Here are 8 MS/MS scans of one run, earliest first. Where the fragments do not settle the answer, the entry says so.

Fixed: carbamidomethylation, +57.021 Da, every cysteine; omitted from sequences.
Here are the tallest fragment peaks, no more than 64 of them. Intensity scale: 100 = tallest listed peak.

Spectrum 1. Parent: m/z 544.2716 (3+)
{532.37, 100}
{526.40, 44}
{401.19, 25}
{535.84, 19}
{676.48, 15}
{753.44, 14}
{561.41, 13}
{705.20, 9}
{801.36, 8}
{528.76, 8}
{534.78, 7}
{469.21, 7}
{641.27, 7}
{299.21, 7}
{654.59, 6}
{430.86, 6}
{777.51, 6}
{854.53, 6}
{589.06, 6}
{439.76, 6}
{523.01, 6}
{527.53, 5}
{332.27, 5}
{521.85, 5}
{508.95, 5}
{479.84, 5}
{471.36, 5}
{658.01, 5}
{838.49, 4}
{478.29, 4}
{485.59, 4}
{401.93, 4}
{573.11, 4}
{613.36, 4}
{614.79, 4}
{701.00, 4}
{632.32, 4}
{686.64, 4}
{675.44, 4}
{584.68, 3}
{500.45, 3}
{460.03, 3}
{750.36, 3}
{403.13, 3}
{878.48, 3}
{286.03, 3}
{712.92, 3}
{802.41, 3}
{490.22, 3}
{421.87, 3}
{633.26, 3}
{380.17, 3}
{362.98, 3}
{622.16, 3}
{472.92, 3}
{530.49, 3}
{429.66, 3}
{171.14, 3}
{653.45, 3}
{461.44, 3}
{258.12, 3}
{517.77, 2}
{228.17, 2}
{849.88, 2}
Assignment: TGHSTVAVTTDGTAQGK
ID confidence: highly likely
Error: -1.7 ppm
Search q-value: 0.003
Labelled peaks:
{532.37, 100} (unassigned)
{526.40, 44} (unassigned)
{401.19, 25} (unassigned)
{535.84, 19} (b11++)
{676.48, 15} (y7)
{753.44, 14} (b8)
{561.41, 13} (y6)
{705.20, 9} (unassigned)
{801.36, 8} (unassigned)
{528.76, 8} (unassigned)
{534.78, 7} (unassigned)
{469.21, 7} (unassigned)
{641.27, 7} (unassigned)
{299.21, 7} (unassigned)
{654.59, 6} (unassigned)
{430.86, 6} (unassigned)
{777.51, 6} (y8)
{854.53, 6} (b9)
{589.06, 6} (unassigned)
{439.76, 6} (unassigned)
{523.01, 6} (unassigned)
{527.53, 5} (unassigned)
{332.27, 5} (y3)
{521.85, 5} (unassigned)
{508.95, 5} (unassigned)
{479.84, 5} (unassigned)
{471.36, 5} (unassigned)
{658.01, 5} (unassigned)
{838.49, 4} (unassigned)
{478.29, 4} (b10++)
{485.59, 4} (unassigned)
{401.93, 4} (unassigned)
{573.11, 4} (unassigned)
{613.36, 4} (unassigned)
{614.79, 4} (unassigned)
{701.00, 4} (unassigned)
{632.32, 4} (unassigned)
{686.64, 4} (unassigned)
{675.44, 4} (unassigned)
{584.68, 3} (unassigned)
{500.45, 3} (unassigned)
{460.03, 3} (unassigned)
{750.36, 3} (unassigned)
{403.13, 3} (unassigned)
{878.48, 3} (y9)
{286.03, 3} (unassigned)
{712.92, 3} (unassigned)
{802.41, 3} (unassigned)
{490.22, 3} (unassigned)
{421.87, 3} (unassigned)
{633.26, 3} (unassigned)
{380.17, 3} (unassigned)
{362.98, 3} (unassigned)
{622.16, 3} (unassigned)
{472.92, 3} (unassigned)
{530.49, 3} (unassigned)
{429.66, 3} (unassigned)
{171.14, 3} (unassigned)
{653.45, 3} (unassigned)
{461.44, 3} (unassigned)
{258.12, 3} (unassigned)
{517.77, 2} (unassigned)
{228.17, 2} (unassigned)
{849.88, 2} (unassigned)

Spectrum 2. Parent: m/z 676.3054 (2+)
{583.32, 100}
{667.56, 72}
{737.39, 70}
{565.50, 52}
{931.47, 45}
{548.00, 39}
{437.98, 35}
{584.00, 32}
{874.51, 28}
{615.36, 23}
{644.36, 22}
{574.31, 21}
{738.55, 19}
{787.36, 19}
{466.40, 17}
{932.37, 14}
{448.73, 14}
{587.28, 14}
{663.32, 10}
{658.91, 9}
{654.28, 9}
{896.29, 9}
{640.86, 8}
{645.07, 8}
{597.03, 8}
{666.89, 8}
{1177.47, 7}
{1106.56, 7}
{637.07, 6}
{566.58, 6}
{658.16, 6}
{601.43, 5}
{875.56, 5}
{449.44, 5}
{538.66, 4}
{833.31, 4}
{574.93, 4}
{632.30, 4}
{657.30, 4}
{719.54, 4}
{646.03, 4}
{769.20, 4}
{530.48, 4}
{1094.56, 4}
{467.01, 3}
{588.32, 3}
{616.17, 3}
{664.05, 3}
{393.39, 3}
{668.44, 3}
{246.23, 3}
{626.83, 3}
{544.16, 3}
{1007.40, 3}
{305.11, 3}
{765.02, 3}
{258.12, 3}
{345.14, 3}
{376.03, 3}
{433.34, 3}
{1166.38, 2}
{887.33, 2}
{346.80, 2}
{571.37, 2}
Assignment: ADAYGHGDGYVAR
ID confidence: almost certain
Error: +0.7 ppm
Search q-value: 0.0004
Labelled peaks:
{583.32, 100} (y11++)
{667.56, 72} (parent-H2O++)
{737.39, 70} (y7)
{565.50, 52} (y5)
{931.47, 45} (y9)
{548.00, 39} (y10++)
{437.98, 35} (y8++)
{584.00, 32} (unassigned)
{874.51, 28} (y8)
{615.36, 23} (b6)
{644.36, 22} (a7)
{574.31, 21} (y11-H2O++)
{738.55, 19} (y7 iso1)
{787.36, 19} (b8)
{466.40, 17} (y9++)
{932.37, 14} (y9 iso1)
{448.73, 14} (unassigned)
{587.28, 14} (a6)
{663.32, 10} (y6-NH3)
{658.91, 9} (unassigned)
{654.28, 9} (b7-H2O)
{896.29, 9} (unassigned)
{640.86, 8} (y12++)
{645.07, 8} (unassigned)
{597.03, 8} (unassigned)
{666.89, 8} (unassigned)
{1177.47, 7} (b12)
{1106.56, 7} (b11)
{637.07, 6} (unassigned)
{566.58, 6} (y5 iso1)
{658.16, 6} (unassigned)
{601.43, 5} (unassigned)
{875.56, 5} (y8 iso1)
{449.44, 5} (unassigned)
{538.66, 4} (unassigned)
{833.31, 4} (unassigned)
{574.93, 4} (unassigned)
{632.30, 4} (unassigned)
{657.30, 4} (unassigned)
{719.54, 4} (unassigned)
{646.03, 4} (unassigned)
{769.20, 4} (unassigned)
{530.48, 4} (unassigned)
{1094.56, 4} (y10)
{467.01, 3} (unassigned)
{588.32, 3} (unassigned)
{616.17, 3} (b6 iso1)
{664.05, 3} (unassigned)
{393.39, 3} (unassigned)
{668.44, 3} (unassigned)
{246.23, 3} (y2)
{626.83, 3} (unassigned)
{544.16, 3} (unassigned)
{1007.40, 3} (b10)
{305.11, 3} (unassigned)
{765.02, 3} (unassigned)
{258.12, 3} (b3)
{345.14, 3} (y3)
{376.03, 3} (unassigned)
{433.34, 3} (unassigned)
{1166.38, 2} (unassigned)
{887.33, 2} (unassigned)
{346.80, 2} (unassigned)
{571.37, 2} (unassigned)

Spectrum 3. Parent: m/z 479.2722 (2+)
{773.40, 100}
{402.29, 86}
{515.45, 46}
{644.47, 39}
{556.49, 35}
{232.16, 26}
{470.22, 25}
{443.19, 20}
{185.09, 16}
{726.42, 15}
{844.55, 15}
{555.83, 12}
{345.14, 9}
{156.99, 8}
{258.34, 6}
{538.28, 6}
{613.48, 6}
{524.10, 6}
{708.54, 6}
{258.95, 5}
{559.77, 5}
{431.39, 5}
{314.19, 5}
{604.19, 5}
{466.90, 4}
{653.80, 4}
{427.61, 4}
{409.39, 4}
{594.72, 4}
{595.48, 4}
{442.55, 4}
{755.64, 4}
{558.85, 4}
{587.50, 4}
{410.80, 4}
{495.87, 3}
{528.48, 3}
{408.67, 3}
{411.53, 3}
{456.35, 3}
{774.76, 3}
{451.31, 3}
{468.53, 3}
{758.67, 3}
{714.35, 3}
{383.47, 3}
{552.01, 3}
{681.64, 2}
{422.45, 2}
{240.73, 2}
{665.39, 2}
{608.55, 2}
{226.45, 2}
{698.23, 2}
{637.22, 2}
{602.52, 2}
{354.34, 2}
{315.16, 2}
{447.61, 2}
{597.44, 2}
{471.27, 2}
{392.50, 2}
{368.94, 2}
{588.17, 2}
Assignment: IAEEIGLGR
ID confidence: almost certain
Error: +0.8 ppm
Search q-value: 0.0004
Labelled peaks:
{773.40, 100} (y7)
{402.29, 86} (y4)
{515.45, 46} (y5)
{644.47, 39} (y6)
{556.49, 35} (b5)
{232.16, 26} (y2)
{470.22, 25} (parent-H2O++)
{443.19, 20} (b4)
{185.09, 16} (b2)
{726.42, 15} (b7)
{844.55, 15} (y8)
{555.83, 12} (unassigned)
{345.14, 9} (y3)
{156.99, 8} (unassigned)
{258.34, 6} (unassigned)
{538.28, 6} (b5-H2O)
{613.48, 6} (b6)
{524.10, 6} (unassigned)
{708.54, 6} (b7-H2O)
{258.95, 5} (unassigned)
{559.77, 5} (unassigned)
{431.39, 5} (unassigned)
{314.19, 5} (b3)
{604.19, 5} (unassigned)
{466.90, 4} (unassigned)
{653.80, 4} (unassigned)
{427.61, 4} (unassigned)
{409.39, 4} (unassigned)
{594.72, 4} (unassigned)
{595.48, 4} (unassigned)
{442.55, 4} (unassigned)
{755.64, 4} (unassigned)
{558.85, 4} (unassigned)
{587.50, 4} (unassigned)
{410.80, 4} (unassigned)
{495.87, 3} (unassigned)
{528.48, 3} (unassigned)
{408.67, 3} (unassigned)
{411.53, 3} (unassigned)
{456.35, 3} (unassigned)
{774.76, 3} (unassigned)
{451.31, 3} (unassigned)
{468.53, 3} (unassigned)
{758.67, 3} (unassigned)
{714.35, 3} (unassigned)
{383.47, 3} (unassigned)
{552.01, 3} (unassigned)
{681.64, 2} (unassigned)
{422.45, 2} (unassigned)
{240.73, 2} (unassigned)
{665.39, 2} (unassigned)
{608.55, 2} (unassigned)
{226.45, 2} (unassigned)
{698.23, 2} (unassigned)
{637.22, 2} (unassigned)
{602.52, 2} (unassigned)
{354.34, 2} (unassigned)
{315.16, 2} (unassigned)
{447.61, 2} (unassigned)
{597.44, 2} (unassigned)
{471.27, 2} (unassigned)
{392.50, 2} (unassigned)
{368.94, 2} (unassigned)
{588.17, 2} (unassigned)

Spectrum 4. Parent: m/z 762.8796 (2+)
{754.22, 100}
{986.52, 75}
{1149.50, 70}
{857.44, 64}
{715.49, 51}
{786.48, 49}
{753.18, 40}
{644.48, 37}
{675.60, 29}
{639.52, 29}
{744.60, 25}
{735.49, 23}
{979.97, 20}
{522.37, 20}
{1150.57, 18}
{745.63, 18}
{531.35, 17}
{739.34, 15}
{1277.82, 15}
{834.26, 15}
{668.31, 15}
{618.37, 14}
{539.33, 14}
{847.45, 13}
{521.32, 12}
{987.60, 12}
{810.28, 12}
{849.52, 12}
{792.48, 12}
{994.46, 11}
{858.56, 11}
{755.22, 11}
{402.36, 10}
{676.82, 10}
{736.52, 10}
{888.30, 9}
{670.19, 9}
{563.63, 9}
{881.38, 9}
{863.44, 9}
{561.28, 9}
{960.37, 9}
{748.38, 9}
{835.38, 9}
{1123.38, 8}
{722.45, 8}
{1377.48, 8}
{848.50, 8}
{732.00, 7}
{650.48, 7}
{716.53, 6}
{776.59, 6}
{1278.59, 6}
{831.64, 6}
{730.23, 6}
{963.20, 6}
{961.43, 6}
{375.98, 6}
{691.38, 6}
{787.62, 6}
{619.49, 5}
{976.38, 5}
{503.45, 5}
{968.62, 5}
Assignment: CSKYEAAALENIR
ID confidence: almost certain
Error: +2.9 ppm
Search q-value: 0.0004
Labelled peaks:
{754.22, 100} (parent-H2O++)
{986.52, 75} (y9)
{1149.50, 70} (y10)
{857.44, 64} (y8)
{715.49, 51} (y6)
{786.48, 49} (y7)
{753.18, 40} (unassigned)
{644.48, 37} (y5)
{675.60, 29} (unassigned)
{639.52, 29} (y11++)
{744.60, 25} (unassigned)
{735.49, 23} (unassigned)
{979.97, 20} (unassigned)
{522.37, 20} (b4-NH3)
{1150.57, 18} (y10 iso1)
{745.63, 18} (unassigned)
{531.35, 17} (y4)
{739.34, 15} (b6)
{1277.82, 15} (y11)
{834.26, 15} (unassigned)
{668.31, 15} (b5)
{618.37, 14} (unassigned)
{539.33, 14} (b4)
{847.45, 13} (unassigned)
{521.32, 12} (b4-H2O)
{987.60, 12} (y9 iso1)
{810.28, 12} (b7)
{849.52, 12} (unassigned)
{792.48, 12} (unassigned)
{994.46, 11} (b9)
{858.56, 11} (y8 iso1)
{755.22, 11} (unassigned)
{402.36, 10} (y3)
{676.82, 10} (unassigned)
{736.52, 10} (unassigned)
{888.30, 9} (unassigned)
{670.19, 9} (unassigned)
{563.63, 9} (unassigned)
{881.38, 9} (b8)
{863.44, 9} (b8-H2O)
{561.28, 9} (unassigned)
{960.37, 9} (unassigned)
{748.38, 9} (unassigned)
{835.38, 9} (unassigned)
{1123.38, 8} (unassigned)
{722.45, 8} (unassigned)
{1377.48, 8} (unassigned)
{848.50, 8} (unassigned)
{732.00, 7} (unassigned)
{650.48, 7} (b5-H2O)
{716.53, 6} (y6 iso1)
{776.59, 6} (unassigned)
{1278.59, 6} (unassigned)
{831.64, 6} (unassigned)
{730.23, 6} (unassigned)
{963.20, 6} (unassigned)
{961.43, 6} (unassigned)
{375.98, 6} (unassigned)
{691.38, 6} (unassigned)
{787.62, 6} (y7 iso1)
{619.49, 5} (unassigned)
{976.38, 5} (b9-H2O)
{503.45, 5} (unassigned)
{968.62, 5} (y9-H2O)

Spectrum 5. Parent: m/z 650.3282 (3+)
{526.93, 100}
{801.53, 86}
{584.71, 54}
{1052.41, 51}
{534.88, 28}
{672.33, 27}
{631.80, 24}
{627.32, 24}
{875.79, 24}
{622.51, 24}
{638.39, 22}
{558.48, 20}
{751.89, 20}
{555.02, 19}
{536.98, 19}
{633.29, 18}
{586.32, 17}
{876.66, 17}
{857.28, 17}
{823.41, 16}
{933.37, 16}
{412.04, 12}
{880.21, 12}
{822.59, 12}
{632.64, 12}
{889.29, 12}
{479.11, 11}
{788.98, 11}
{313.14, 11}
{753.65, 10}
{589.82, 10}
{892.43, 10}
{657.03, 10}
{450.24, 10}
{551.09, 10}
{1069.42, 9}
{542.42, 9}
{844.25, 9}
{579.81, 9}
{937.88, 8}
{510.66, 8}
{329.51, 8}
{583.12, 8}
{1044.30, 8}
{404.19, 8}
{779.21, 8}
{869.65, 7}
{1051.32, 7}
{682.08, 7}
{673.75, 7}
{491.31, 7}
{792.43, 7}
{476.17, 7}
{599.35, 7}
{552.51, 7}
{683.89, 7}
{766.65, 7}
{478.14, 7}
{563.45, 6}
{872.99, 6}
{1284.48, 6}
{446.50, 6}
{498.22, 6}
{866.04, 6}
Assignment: EFAPDVIIAIGGGSAM(ox)DAAK
ID confidence: highly likely
Error: +0.8 ppm
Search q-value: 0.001
Labelled peaks:
{526.93, 100} (unassigned)
{801.53, 86} (y17++)
{584.71, 54} (unassigned)
{1052.41, 51} (unassigned)
{534.88, 28} (unassigned)
{672.33, 27} (unassigned)
{631.80, 24} (unassigned)
{627.32, 24} (unassigned)
{875.79, 24} (unassigned)
{622.51, 24} (y6)
{638.39, 22} (unassigned)
{558.48, 20} (unassigned)
{751.89, 20} (unassigned)
{555.02, 19} (b11-H2O++)
{536.98, 19} (unassigned)
{633.29, 18} (unassigned)
{586.32, 17} (unassigned)
{876.66, 17} (unassigned)
{857.28, 17} (unassigned)
{823.41, 16} (y9)
{933.37, 16} (unassigned)
{412.04, 12} (unassigned)
{880.21, 12} (unassigned)
{822.59, 12} (unassigned)
{632.64, 12} (unassigned)
{889.29, 12} (unassigned)
{479.11, 11} (unassigned)
{788.98, 11} (unassigned)
{313.14, 11} (unassigned)
{753.65, 10} (unassigned)
{589.82, 10} (unassigned)
{892.43, 10} (unassigned)
{657.03, 10} (unassigned)
{450.24, 10} (unassigned)
{551.09, 10} (y5)
{1069.42, 9} (unassigned)
{542.42, 9} (unassigned)
{844.25, 9} (unassigned)
{579.81, 9} (unassigned)
{937.88, 8} (unassigned)
{510.66, 8} (unassigned)
{329.51, 8} (unassigned)
{583.12, 8} (unassigned)
{1044.30, 8} (unassigned)
{404.19, 8} (y4)
{779.21, 8} (unassigned)
{869.65, 7} (unassigned)
{1051.32, 7} (unassigned)
{682.08, 7} (unassigned)
{673.75, 7} (unassigned)
{491.31, 7} (unassigned)
{792.43, 7} (y17-H2O++)
{476.17, 7} (unassigned)
{599.35, 7} (unassigned)
{552.51, 7} (unassigned)
{683.89, 7} (unassigned)
{766.65, 7} (unassigned)
{478.14, 7} (unassigned)
{563.45, 6} (unassigned)
{872.99, 6} (unassigned)
{1284.48, 6} (unassigned)
{446.50, 6} (unassigned)
{498.22, 6} (unassigned)
{866.04, 6} (unassigned)

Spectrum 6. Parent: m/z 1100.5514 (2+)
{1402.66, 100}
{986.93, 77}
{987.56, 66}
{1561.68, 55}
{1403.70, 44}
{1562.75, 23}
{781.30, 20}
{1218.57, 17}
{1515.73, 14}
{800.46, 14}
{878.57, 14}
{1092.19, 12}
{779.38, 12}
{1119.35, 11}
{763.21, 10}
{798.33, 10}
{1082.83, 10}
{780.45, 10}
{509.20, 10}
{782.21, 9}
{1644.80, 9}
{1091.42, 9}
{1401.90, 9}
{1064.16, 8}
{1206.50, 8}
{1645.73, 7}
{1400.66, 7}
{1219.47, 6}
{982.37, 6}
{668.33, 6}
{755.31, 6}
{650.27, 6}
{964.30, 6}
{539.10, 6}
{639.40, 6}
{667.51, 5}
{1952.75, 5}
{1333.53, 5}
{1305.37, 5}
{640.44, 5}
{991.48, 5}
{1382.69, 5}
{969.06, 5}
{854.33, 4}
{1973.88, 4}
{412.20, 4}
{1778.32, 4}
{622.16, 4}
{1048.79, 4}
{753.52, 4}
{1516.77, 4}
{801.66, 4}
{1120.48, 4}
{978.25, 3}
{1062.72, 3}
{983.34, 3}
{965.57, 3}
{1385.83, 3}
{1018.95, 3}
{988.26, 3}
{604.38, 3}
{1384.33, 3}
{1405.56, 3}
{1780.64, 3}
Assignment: QVPSGGLPMDVGAIVCNVSTAK
ID confidence: highly likely
Error: -6.6 ppm
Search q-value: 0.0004
Labelled peaks:
{1402.66, 100} (unassigned)
{986.93, 77} (y20++)
{987.56, 66} (unassigned)
{1561.68, 55} (y15)
{1403.70, 44} (unassigned)
{1562.75, 23} (y15 iso1)
{781.30, 20} (y15++)
{1218.57, 17} (y12)
{1515.73, 14} (unassigned)
{800.46, 14} (unassigned)
{878.57, 14} (y8)
{1092.19, 12} (unassigned)
{779.38, 12} (y7)
{1119.35, 11} (y11)
{763.21, 10} (unassigned)
{798.33, 10} (unassigned)
{1082.83, 10} (unassigned)
{780.45, 10} (unassigned)
{509.20, 10} (b6-NH3)
{782.21, 9} (unassigned)
{1644.80, 9} (unassigned)
{1091.42, 9} (parent-H2O++)
{1401.90, 9} (unassigned)
{1064.16, 8} (unassigned)
{1206.50, 8} (unassigned)
{1645.73, 7} (unassigned)
{1400.66, 7} (unassigned)
{1219.47, 6} (y12 iso1)
{982.37, 6} (b10)
{668.33, 6} (unassigned)
{755.31, 6} (unassigned)
{650.27, 6} (unassigned)
{964.30, 6} (b10-H2O)
{539.10, 6} (unassigned)
{639.40, 6} (b7)
{667.51, 5} (y13++)
{1952.75, 5} (unassigned)
{1333.53, 5} (y13)
{1305.37, 5} (unassigned)
{640.44, 5} (unassigned)
{991.48, 5} (y9)
{1382.69, 5} (unassigned)
{969.06, 5} (unassigned)
{854.33, 4} (unassigned)
{1973.88, 4} (unassigned)
{412.20, 4} (b4)
{1778.32, 4} (unassigned)
{622.16, 4} (b7-NH3)
{1048.79, 4} (unassigned)
{753.52, 4} (unassigned)
{1516.77, 4} (unassigned)
{801.66, 4} (unassigned)
{1120.48, 4} (unassigned)
{978.25, 3} (unassigned)
{1062.72, 3} (y10)
{983.34, 3} (b10 iso1)
{965.57, 3} (b10-NH3)
{1385.83, 3} (unassigned)
{1018.95, 3} (unassigned)
{988.26, 3} (unassigned)
{604.38, 3} (unassigned)
{1384.33, 3} (unassigned)
{1405.56, 3} (unassigned)
{1780.64, 3} (unassigned)

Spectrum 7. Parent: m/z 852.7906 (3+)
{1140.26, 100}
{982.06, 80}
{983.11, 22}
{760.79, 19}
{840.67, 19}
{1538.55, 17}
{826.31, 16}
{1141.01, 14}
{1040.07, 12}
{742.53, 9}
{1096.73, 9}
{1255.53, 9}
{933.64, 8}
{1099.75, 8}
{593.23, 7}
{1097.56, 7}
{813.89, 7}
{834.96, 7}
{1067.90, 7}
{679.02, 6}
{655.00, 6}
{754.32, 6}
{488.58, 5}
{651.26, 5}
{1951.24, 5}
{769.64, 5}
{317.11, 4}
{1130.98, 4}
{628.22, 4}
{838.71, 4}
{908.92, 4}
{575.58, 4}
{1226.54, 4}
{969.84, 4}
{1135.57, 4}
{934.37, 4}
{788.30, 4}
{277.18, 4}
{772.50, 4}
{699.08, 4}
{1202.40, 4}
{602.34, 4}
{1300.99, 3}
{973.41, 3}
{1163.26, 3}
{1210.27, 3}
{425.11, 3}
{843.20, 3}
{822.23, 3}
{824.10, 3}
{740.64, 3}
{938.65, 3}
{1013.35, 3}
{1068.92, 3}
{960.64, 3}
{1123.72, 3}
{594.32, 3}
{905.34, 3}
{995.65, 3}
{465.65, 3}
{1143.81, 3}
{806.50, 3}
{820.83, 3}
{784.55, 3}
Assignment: VVEGFNQTLDVVIEPINAASATLR
ID confidence: about even
Labelled peaks:
{1140.26, 100} (unassigned)
{982.06, 80} (unassigned)
{983.11, 22} (unassigned)
{760.79, 19} (unassigned)
{840.67, 19} (unassigned)
{1538.55, 17} (unassigned)
{826.31, 16} (unassigned)
{1141.01, 14} (unassigned)
{1040.07, 12} (b20-H2O++)
{742.53, 9} (unassigned)
{1096.73, 9} (unassigned)
{1255.53, 9} (y12)
{933.64, 8} (unassigned)
{1099.75, 8} (unassigned)
{593.23, 7} (unassigned)
{1097.56, 7} (unassigned)
{813.89, 7} (unassigned)
{834.96, 7} (unassigned)
{1067.90, 7} (unassigned)
{679.02, 6} (unassigned)
{655.00, 6} (unassigned)
{754.32, 6} (unassigned)
{488.58, 5} (unassigned)
{651.26, 5} (b12++)
{1951.24, 5} (unassigned)
{769.64, 5} (unassigned)
{317.11, 4} (unassigned)
{1130.98, 4} (unassigned)
{628.22, 4} (unassigned)
{838.71, 4} (unassigned)
{908.92, 4} (unassigned)
{575.58, 4} (unassigned)
{1226.54, 4} (unassigned)
{969.84, 4} (unassigned)
{1135.57, 4} (unassigned)
{934.37, 4} (unassigned)
{788.30, 4} (unassigned)
{277.18, 4} (unassigned)
{772.50, 4} (b14++)
{699.08, 4} (b13-H2O++)
{1202.40, 4} (unassigned)
{602.34, 4} (unassigned)
{1300.99, 3} (unassigned)
{973.41, 3} (unassigned)
{1163.26, 3} (unassigned)
{1210.27, 3} (unassigned)
{425.11, 3} (unassigned)
{843.20, 3} (unassigned)
{822.23, 3} (unassigned)
{824.10, 3} (unassigned)
{740.64, 3} (unassigned)
{938.65, 3} (unassigned)
{1013.35, 3} (unassigned)
{1068.92, 3} (unassigned)
{960.64, 3} (unassigned)
{1123.72, 3} (unassigned)
{594.32, 3} (unassigned)
{905.34, 3} (unassigned)
{995.65, 3} (y10-H2O)
{465.65, 3} (unassigned)
{1143.81, 3} (unassigned)
{806.50, 3} (unassigned)
{820.83, 3} (b15++)
{784.55, 3} (unassigned)

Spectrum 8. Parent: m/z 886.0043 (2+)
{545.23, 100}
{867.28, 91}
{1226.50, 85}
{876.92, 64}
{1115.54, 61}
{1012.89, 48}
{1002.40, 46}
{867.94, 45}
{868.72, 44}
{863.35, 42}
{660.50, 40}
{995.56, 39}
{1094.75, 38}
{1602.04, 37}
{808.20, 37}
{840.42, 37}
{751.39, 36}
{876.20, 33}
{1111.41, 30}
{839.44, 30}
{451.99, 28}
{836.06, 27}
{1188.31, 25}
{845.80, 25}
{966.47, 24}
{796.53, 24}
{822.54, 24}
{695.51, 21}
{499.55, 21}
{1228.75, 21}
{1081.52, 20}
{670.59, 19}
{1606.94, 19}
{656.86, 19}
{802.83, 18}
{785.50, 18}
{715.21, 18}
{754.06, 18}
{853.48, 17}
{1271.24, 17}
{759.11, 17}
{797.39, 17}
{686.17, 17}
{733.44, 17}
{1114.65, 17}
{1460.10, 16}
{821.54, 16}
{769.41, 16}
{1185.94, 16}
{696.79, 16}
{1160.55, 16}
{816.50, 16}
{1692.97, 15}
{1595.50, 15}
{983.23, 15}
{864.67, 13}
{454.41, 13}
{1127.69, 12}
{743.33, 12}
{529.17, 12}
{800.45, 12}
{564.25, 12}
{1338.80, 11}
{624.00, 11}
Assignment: STIIQLINEVDPSLTK
ID confidence: highly likely
Error: +9.3 ppm
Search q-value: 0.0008
Labelled peaks:
{545.23, 100} (y5)
{867.28, 91} (unassigned)
{1226.50, 85} (b11)
{876.92, 64} (parent-H2O++)
{1115.54, 61} (y10)
{1012.89, 48} (unassigned)
{1002.40, 46} (y9)
{867.94, 45} (unassigned)
{868.72, 44} (unassigned)
{863.35, 42} (unassigned)
{660.50, 40} (y6)
{995.56, 39} (unassigned)
{1094.75, 38} (unassigned)
{1602.04, 37} (unassigned)
{808.20, 37} (unassigned)
{840.42, 37} (unassigned)
{751.39, 36} (b7-H2O)
{876.20, 33} (unassigned)
{1111.41, 30} (b10)
{839.44, 30} (unassigned)
{451.99, 28} (unassigned)
{836.06, 27} (unassigned)
{1188.31, 25} (unassigned)
{845.80, 25} (unassigned)
{966.47, 24} (unassigned)
{796.53, 24} (unassigned)
{822.54, 24} (unassigned)
{695.51, 21} (unassigned)
{499.55, 21} (unassigned)
{1228.75, 21} (y11)
{1081.52, 20} (unassigned)
{670.59, 19} (unassigned)
{1606.94, 19} (unassigned)
{656.86, 19} (unassigned)
{802.83, 18} (unassigned)
{785.50, 18} (unassigned)
{715.21, 18} (unassigned)
{754.06, 18} (unassigned)
{853.48, 17} (unassigned)
{1271.24, 17} (unassigned)
{759.11, 17} (y7)
{797.39, 17} (unassigned)
{686.17, 17} (unassigned)
{733.44, 17} (unassigned)
{1114.65, 17} (unassigned)
{1460.10, 16} (unassigned)
{821.54, 16} (unassigned)
{769.41, 16} (b7)
{1185.94, 16} (unassigned)
{696.79, 16} (unassigned)
{1160.55, 16} (unassigned)
{816.50, 16} (unassigned)
{1692.97, 15} (unassigned)
{1595.50, 15} (unassigned)
{983.23, 15} (unassigned)
{864.67, 13} (unassigned)
{454.41, 13} (unassigned)
{1127.69, 12} (unassigned)
{743.33, 12} (unassigned)
{529.17, 12} (unassigned)
{800.45, 12} (unassigned)
{564.25, 12} (unassigned)
{1338.80, 11} (unassigned)
{624.00, 11} (unassigned)

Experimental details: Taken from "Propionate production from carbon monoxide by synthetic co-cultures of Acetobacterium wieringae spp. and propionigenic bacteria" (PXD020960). Organisms in this study: Acetobacterium wieringae and Anaerotignum neopropionicum DSM 3847. Sample conditions: strain: Acetobacterium wieringae strain JM + Anaerotignum neopropionicum DSM 3847; material: cell pellet; treatment: carbon monoxide with 20 mM acetate; medium: basal medium with 1 mM formate, 0.1 g/L yeast extract, 20 mM acetate, CO/N2/CO2 (50:30:20) headspace; time: day 15; extract: SDS lysate, in-gel trypsin digest; fraction: gel slice 1. Proteins were subjected to digestion with trypsin. For these measurements the instrument was LTQ Orbitrap and fragmentation was done by CID. Expect fragment mass errors of up to 0.5 m/z.